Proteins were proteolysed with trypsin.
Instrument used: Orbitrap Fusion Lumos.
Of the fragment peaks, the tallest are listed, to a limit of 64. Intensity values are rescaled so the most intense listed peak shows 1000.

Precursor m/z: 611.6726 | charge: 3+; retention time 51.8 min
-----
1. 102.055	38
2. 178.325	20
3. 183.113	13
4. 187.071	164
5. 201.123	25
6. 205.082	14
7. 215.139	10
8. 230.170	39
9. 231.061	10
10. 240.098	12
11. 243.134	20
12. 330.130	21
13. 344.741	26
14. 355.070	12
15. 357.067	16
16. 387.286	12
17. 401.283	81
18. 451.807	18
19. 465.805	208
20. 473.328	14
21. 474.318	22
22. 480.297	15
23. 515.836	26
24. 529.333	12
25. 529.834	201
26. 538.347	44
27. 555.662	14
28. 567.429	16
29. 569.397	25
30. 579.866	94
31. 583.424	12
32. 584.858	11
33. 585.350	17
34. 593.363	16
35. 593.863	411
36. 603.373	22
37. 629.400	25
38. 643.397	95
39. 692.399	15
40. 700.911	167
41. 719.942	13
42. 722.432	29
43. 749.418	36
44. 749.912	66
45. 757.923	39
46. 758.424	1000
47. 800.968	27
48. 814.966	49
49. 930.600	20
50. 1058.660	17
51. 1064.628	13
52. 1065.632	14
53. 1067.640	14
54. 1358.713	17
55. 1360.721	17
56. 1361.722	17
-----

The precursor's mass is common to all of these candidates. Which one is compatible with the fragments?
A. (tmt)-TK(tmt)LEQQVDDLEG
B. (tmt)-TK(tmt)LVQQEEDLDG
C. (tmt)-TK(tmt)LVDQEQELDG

(tmt)-TK(tmt)LEQQVDDLEG, listed as A. Matching the b and y ions to the spectrum gives 12 for A, 3 for B and 3 for C.

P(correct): 0.99
Peak annotations:
ion	m/z
imm(E)	102.06
y2-H2O	187.07
y2	205.08
internal LE-CO	215.14
intact tag	230.17
internal DD	231.06
internal LE	243.13
internal VDD	330.13
b2²⁺	344.74
b3²⁺	401.28
b4²⁺	465.81
b5²⁺	529.83
b6-H2O²⁺	584.86
b6-NH3²⁺	585.35
b6²⁺	593.86
b7²⁺	643.40
b8-NH3²⁺	692.40
b8²⁺	700.91
b9-H2O²⁺	749.42
b9-NH3²⁺	749.91
b9²⁺	758.42
b10²⁺	814.97
b4	930.60
b5	1058.66